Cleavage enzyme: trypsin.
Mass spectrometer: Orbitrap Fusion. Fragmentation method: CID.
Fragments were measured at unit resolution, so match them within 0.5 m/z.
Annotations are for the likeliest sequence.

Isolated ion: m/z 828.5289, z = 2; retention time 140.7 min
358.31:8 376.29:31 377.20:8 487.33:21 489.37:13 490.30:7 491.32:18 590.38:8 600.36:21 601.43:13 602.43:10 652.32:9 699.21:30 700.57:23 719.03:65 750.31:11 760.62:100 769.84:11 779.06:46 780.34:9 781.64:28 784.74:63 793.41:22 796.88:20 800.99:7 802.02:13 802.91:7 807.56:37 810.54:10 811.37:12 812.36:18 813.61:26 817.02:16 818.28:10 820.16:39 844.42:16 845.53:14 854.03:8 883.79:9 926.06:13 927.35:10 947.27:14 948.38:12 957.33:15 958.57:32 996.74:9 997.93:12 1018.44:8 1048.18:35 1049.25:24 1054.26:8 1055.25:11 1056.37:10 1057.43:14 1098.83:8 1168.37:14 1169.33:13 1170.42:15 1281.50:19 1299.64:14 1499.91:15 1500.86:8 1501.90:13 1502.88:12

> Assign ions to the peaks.
y1 = 376.29 | y2 = 489.37 | y5 = 844.42 | y6 = 957.33 | b2 = 487.33 | b3 = 600.36 | b4 = 699.21 | b5 = 812.36 | y1 isotope = 377.20

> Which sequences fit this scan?
(+229.16)-QELVLNQLIK(+229.16)
Match confidence: 0.99

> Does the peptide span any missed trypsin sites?
Zero.

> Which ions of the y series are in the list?
y1, y2, y5 and y6.